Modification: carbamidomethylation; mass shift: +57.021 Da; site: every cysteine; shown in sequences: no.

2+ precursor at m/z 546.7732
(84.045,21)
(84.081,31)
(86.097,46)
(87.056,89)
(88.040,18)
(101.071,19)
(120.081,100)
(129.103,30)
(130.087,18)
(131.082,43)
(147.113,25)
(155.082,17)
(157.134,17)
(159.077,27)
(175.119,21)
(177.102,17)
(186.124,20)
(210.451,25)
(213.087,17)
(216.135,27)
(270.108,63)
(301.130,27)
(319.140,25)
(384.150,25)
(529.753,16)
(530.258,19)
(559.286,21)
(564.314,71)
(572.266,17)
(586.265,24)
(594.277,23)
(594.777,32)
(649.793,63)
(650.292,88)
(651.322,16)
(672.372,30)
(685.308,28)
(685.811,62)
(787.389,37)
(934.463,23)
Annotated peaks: 147.113 -> y1 +K, 559.286 -> y5, 672.372 -> y6 +L, 787.389 -> y7 +D, 934.463 -> y8 +F, 159.077 -> b2 +SA, 129.103 -> y1-18, 130.087 -> y1-17, 216.135 -> y2-18, 131.082 -> a2, 84.081 -> immonium K-17, 86.097 -> immonium L/I, 88.040 -> immonium D, 120.081 -> immonium F
Assignment: SAFDLTSHSK - 99%
Formula: C47H73N13O17
Theoretical neutral mass: 1091.5247 Da
Precursor mass error: +6.5 ppm
Share of listed intensity explained: 36%
Cleavages seen: 5 of 9
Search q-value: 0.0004
Protein match: glycine--tRNA ligase (TGGT1_256990, S7UYX0)
Measured neutral mass: 1091.532 Da
Order not fixed by the main ion series: S1-A2, T6-S9

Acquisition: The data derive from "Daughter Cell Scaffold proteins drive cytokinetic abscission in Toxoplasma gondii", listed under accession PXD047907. Sample organism: Toxoplasma gondii GT1. The sample: material: tachyzoites. The proteins had been digested by trypsin. The data come from Q Exactive.